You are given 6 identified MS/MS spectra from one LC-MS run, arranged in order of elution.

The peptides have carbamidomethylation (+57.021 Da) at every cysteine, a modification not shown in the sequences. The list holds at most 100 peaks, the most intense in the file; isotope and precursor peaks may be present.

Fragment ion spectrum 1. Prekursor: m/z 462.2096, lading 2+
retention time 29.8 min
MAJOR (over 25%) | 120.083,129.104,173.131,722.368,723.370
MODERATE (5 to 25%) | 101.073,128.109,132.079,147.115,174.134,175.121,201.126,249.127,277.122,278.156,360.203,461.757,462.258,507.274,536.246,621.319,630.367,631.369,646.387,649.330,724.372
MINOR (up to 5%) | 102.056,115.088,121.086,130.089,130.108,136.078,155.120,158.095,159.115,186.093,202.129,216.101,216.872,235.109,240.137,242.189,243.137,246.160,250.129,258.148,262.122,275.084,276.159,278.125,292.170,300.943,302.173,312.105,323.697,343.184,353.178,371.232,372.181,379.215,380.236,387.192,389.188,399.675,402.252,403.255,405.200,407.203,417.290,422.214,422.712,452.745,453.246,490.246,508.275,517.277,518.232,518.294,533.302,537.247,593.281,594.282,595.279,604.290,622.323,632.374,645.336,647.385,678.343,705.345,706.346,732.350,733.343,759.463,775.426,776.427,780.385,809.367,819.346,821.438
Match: NCIEEMK
Est. probability: 0.90
Species: Carnobacterium maltaromaticum
Explained peaks:
147.115 y1 +K
278.156 y2 +M
407.203 y3 +E
536.246 y4 +E
649.330 y5 +I
809.367 y6 +C
275.084 b2 +NC
129.104 y1-H2O
130.089 y1-NH3
389.188 y3-H2O
518.232 y4-H2O
102.056 immonium E
130.108 y1-H2O iso1
537.247 y4 iso1

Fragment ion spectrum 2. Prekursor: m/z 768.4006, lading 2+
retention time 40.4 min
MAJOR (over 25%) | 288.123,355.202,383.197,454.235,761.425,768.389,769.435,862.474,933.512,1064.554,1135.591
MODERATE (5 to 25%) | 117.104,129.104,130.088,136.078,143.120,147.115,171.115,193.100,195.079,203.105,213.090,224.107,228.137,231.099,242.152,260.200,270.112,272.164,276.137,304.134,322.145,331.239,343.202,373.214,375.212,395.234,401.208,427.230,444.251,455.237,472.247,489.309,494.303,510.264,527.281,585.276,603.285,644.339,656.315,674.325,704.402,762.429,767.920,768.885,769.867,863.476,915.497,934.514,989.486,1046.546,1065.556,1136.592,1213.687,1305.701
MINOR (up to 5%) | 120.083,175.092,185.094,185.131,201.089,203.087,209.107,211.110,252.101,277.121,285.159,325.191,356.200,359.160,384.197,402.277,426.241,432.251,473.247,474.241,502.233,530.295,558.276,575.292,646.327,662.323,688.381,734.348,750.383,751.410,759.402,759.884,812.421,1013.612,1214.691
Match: ETGLAMATGSQSAAIK
Est. probability: 0.99
Species: Carnobacterium maltaromaticum
Explained peaks:
147.115 y1 +K
260.200 y2 +I
331.239 y3 +A
402.277 y4 +A
489.309 y5 +S
704.402 y7 +SQ
761.425 y8 +G
862.474 y9 +T
933.512 y10 +A
1064.554 y11 +M
1135.591 y12 +A
1305.701 y14 +GL
231.099 b2 +ET
288.123 b3 +G
401.208 b4 +L
472.247 b5 +A
603.285 b6 +M
674.325 b7 +A
129.104 y1-H2O
130.088 y1-NH3
915.497 y10-H2O
1046.546 y11-H2O
213.090 b2-H2O
270.112 b3-H2O
383.197 b4-H2O
454.235 b5-H2O
585.276 b6-H2O
656.315 b7-H2O
203.105 a2
373.214 a4
444.251 a5
575.292 a6
646.327 a7
759.402 prec-H2O++
759.884 prec-NH3++
143.120 int GL-CO
171.115 int GL
175.092 int AM-CO
185.131 int LA
203.087 int AM
242.152 int GLA
272.164 int TGL
304.134 int MAT
343.202 int TGLA
384.197 b4-H2O iso1
455.237 b5-H2O iso1
473.247 b5 iso1
762.429 y8 iso1
863.476 y9 iso1
934.514 y10 iso1
1065.556 y11 iso1
1136.592 y12 iso1

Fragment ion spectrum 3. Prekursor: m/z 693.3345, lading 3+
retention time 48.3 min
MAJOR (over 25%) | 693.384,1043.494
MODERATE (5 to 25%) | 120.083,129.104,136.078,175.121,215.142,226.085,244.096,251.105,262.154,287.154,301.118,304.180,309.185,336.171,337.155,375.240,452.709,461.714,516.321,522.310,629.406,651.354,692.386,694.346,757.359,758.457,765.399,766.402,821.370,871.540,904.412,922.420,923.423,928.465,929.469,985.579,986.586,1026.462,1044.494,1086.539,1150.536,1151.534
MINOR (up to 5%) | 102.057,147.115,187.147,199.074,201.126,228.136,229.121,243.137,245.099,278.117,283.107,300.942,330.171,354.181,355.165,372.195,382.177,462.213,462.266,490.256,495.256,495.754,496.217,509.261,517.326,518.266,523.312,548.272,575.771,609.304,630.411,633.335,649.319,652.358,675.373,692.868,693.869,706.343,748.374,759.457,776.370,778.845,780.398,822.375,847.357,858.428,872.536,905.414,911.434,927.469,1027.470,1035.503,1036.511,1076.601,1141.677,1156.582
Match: FRPM[+15.9949]TGDTLDYNEFISR
Est. probability: 0.99
Species: Carnobacterium maltaromaticum
Explained peaks:
175.121 y1 +R
262.154 y2 +S
375.240 y3 +I
522.310 y4 +F
651.354 y5 +E
765.399 y6 +N
928.465 y7 +Y
1043.494 y8 +D
1156.582 y9 +L
304.180 b2 +FR
548.272 b4 +PM[+15.9949]
649.319 b5 +T
706.343 b6 +G
821.370 b7 +D
922.420 b8 +T
461.714 b8++
1035.503 b9 +L
1150.536 b10 +D
575.771 b10++
778.845 b13++ +YNE
748.374 y6-NH3
911.434 y7-NH3
1026.462 y8-NH3
757.359 y13-NH3++
287.154 b2-NH3
904.412 b8-H2O
452.709 b8-H2O++
1086.539 b10-CH4SO
187.147 int TL-CO
201.126 int IS
215.142 int TL
226.085 int NE-H2O
229.121 int LD
244.096 int NE
245.099 int PM[+15.9949]
278.117 int YN
330.171 int DTL
102.057 immonium E
120.083 immonium F
136.078 immonium Y
462.213 b8++ iso1
523.312 y4 iso1
652.358 y5 iso1
766.402 y6 iso1
822.375 b7 iso1
905.414 b8-H2O iso1
923.423 b8 iso1
929.469 y7 iso1
1027.470 y8-NH3 iso1
1036.511 b9 iso1
1044.494 y8 iso1
1151.534 b10 iso1

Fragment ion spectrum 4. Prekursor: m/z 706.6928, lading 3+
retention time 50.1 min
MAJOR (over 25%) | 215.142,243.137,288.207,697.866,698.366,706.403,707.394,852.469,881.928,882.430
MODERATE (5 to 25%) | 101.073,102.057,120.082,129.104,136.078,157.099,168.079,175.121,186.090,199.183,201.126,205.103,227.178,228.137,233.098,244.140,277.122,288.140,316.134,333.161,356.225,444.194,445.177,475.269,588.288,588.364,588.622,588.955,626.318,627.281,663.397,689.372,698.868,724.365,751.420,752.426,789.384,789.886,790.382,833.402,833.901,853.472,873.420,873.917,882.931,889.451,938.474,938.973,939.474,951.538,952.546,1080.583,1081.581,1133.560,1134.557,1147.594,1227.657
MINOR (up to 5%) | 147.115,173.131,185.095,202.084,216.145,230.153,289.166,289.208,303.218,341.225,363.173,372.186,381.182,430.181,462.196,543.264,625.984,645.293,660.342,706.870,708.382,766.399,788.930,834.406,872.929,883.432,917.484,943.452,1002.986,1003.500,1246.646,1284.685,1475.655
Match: IELPSMNSISEKEEQDLR
Est. probability: 0.99
Species: Carnobacterium maltaromaticum
Explained peaks:
175.121 y1 +R
288.207 y2 +L
660.342 y5 +EQD
789.384 y6 +E
917.484 y7 +K
1133.560 y9 +SE
1246.646 y10 +I
724.365 y12++ +NS
789.886 y13++ +M
833.402 y14++ +S
881.928 y15++ +P
588.288 y15+++
938.474 y16++ +L
625.984 y16+++
1002.986 y17++ +E
243.137 b2 +IE
356.225 b3 +L
872.929 y15-H2O++
873.420 y15-NH3++
215.142 a2
430.181 int PSMN
101.073 immonium Q
102.057 immonium E
216.145 a2 iso1
244.140 b2 iso1
289.208 y2 iso1
588.622 y15+++ iso1
588.955 y15+++ iso2
626.318 y16+++ iso1
790.382 y13++ iso1
833.901 y14++ iso1
834.406 y14++ iso2
873.917 y15-NH3++ iso1
882.430 y15++ iso1
882.931 y15++ iso2
883.432 y15++ iso3
938.973 y16++ iso1
939.474 y16++ iso2
1134.557 y9 iso1
Likely interfering peptide: QGFEVTYLSVNR (2+, m/z 706.87): b2 186.090, y2 289.166, b3 333.161, y4 475.269, y6 751.420, y7 852.469, y8 951.538, y9 1080.583, y10 1227.657

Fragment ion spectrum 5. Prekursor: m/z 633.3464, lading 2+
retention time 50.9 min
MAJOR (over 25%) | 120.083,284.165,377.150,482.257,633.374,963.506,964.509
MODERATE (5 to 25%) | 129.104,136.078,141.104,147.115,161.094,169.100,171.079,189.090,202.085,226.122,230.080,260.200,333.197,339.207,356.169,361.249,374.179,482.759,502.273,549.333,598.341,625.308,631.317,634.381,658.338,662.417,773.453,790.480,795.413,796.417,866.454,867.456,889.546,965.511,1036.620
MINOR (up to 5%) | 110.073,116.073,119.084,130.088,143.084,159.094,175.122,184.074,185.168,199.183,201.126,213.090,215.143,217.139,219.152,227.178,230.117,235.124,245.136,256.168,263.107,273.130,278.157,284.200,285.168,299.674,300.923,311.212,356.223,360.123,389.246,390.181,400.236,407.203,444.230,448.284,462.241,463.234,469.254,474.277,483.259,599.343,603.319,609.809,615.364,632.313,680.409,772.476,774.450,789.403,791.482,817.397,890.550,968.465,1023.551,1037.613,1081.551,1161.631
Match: NDFVQLTSTLK
Est. probability: 0.99
Species: Carnobacterium maltaromaticum
Explained peaks:
147.115 y1 +K
260.200 y2 +L
361.249 y3 +T
448.284 y4 +S
549.333 y5 +T
662.417 y6 +L
790.480 y7 +Q
889.546 y8 +V
1036.620 y9 +F
230.080 b2 +ND
377.150 b3 +F
129.104 y1-H2O
130.088 y1-NH3
773.453 y7-NH3
360.123 b3-NH3
202.085 a2
120.083 immonium F
774.450 y7-NH3 iso1
791.482 y7 iso1
890.550 y8 iso1

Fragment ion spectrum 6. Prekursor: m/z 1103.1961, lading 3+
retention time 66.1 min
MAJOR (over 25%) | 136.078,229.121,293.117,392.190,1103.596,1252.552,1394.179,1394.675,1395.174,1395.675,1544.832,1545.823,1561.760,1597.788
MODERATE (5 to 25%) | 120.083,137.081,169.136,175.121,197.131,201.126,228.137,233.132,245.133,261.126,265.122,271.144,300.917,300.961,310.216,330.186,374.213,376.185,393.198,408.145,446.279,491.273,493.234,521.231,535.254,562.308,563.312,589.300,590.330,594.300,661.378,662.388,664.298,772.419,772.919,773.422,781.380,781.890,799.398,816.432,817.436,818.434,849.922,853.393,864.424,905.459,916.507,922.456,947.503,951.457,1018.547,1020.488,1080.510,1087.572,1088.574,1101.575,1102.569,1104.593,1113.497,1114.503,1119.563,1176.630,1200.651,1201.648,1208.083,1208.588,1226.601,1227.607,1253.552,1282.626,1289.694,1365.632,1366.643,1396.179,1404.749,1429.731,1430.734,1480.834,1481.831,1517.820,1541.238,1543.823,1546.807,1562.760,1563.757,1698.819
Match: LDYEPYIYFEHYLPVLGDESSLEQMEK
Est. probability: 0.99
Species: Carnobacterium maltaromaticum
Explained peaks:
535.254 y4
664.298 y5 +E
864.424 y7 +SL
951.457 y8 +S
1080.510 y9 +E
1252.552 y11 +GD
1365.632 y12 +L
1561.760 y14 +PV
781.380 y14++
1394.179 y23++
229.121 b2 +LD
392.190 b3 +Y
521.231 b4 +E
922.456 b14++
201.126 a2
493.234 a4
310.216 int LPV
374.213 int PYI
408.145 int DYE
120.083 immonium F
136.078 immonium Y
137.081 immonium Y iso1
1253.552 y11 iso1
1366.643 y12 iso1
1394.675 y23++ iso1
1395.174 y23++ iso2
1395.675 y23++ iso3
1562.760 y14 iso1
1563.757 y14 iso2

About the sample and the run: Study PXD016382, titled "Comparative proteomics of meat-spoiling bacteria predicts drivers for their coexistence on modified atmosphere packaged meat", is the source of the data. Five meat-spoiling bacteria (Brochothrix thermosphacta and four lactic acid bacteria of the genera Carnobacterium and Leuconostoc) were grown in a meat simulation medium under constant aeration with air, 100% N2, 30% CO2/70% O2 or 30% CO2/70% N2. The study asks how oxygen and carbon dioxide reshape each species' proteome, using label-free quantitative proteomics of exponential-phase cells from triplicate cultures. The sample: material: bacterial cells; medium: meat simulation medium; time: exponential growth phase. Enzymatic digestion was performed using trypsin. Recorded with HCD fragmentation (instrument: Q Exactive HF-X).